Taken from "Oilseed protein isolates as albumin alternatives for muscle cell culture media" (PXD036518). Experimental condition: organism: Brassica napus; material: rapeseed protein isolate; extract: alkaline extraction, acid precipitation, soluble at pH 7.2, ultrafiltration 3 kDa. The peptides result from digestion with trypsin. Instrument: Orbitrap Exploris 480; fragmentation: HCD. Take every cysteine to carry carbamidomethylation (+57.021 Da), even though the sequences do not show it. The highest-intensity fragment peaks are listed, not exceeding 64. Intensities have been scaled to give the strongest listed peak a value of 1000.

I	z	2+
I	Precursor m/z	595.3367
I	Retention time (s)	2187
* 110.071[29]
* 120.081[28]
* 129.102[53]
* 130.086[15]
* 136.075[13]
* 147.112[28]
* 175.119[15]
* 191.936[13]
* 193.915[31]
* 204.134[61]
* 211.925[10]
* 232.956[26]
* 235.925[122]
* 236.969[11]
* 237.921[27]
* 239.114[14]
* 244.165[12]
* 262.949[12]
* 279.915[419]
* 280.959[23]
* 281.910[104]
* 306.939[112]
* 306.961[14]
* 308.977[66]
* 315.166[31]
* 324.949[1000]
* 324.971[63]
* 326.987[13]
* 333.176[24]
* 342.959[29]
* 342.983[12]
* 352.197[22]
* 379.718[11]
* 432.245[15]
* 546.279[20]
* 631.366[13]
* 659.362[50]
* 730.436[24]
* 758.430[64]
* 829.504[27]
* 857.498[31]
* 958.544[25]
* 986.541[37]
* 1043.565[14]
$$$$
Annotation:
120.081  imm F
129.102  y1-H2O
130.086  y1-NH3
147.112  y1
204.134  y2
315.166  y3-H2O
333.176  y3
379.718  b8^2+
432.245  y4
546.279  b6
631.366  a7
659.362  b7
730.436  a8
758.430  b8
829.504  a9
857.498  b9
958.544  a10
986.541  b10
1043.565  b11
Best match: RGGAGFIVVEGK
Match confidence: almost certain, 99%
Formula: C53H88N16O15 | Monoisotopic mass: 1188.6615 Da | Precursor mass error: -2.2 ppm | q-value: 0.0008 | Measured neutral mass: 1188.659 Da